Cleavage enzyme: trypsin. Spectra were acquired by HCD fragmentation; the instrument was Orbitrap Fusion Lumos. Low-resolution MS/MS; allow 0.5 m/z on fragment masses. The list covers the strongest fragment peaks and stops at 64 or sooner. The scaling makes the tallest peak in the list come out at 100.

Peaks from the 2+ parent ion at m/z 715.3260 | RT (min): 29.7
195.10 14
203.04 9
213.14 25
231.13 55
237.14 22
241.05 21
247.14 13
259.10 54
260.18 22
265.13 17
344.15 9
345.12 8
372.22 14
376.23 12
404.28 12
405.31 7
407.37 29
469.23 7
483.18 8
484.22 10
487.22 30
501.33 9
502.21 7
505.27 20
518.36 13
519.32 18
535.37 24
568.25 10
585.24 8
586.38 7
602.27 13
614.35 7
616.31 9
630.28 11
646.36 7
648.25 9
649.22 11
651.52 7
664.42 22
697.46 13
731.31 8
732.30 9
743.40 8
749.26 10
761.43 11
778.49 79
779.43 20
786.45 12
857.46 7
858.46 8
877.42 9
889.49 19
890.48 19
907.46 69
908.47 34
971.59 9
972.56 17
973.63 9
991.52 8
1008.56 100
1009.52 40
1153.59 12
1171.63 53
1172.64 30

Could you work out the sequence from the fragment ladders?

A neutral mass of 1428.637 Da follows from the precursor at m/z 715.3260 with charge 2+.

The y ladder begins at 19.018 (water plus a proton) and is read from the C-terminus:
y ion 407.37: +388.35 = a stretch of undetermined residues
y ion 535.37: +128.00 = K/Q
y ion 664.42: +129.05 = E
y ion 778.49: +114.07 = N
y ion 907.46: +128.97 = E
y ion 1008.56: +101.10 = T
y ion 1171.63: +163.07 = Y
From the last y ion up to MH+: 258.01 = a mass that would fit E + E

These singly charged ions give only part of the sequence: <gap 258.01>YTENE(K/Q)<gap 388.35>.

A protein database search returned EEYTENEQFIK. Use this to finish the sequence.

258.01 = EE (calculated 258.085)
388.35 = FIK (calculated 388.247)
Calculated mass 1428.641 Da; observed 1428.637 Da.

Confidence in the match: firm
Ions assigned:
231.13	a2
241.05	b2-H2O
259.10	b2
404.28	b3-H2O
407.37	y3
505.27	b4-H2O
518.36	y4-NH3
535.37	y4
646.36	y5-H2O
664.42	y5
749.26	b6-NH3
761.43	y6-NH3
778.49	y6
779.43	y6 isotope
877.42	b7-H2O
889.49	y7-H2O
907.46	y7
908.47	y7 isotope
991.52	y8-NH3
1008.56	y8
1009.52	y8 isotope
1171.63	y9
1172.64	y9 isotope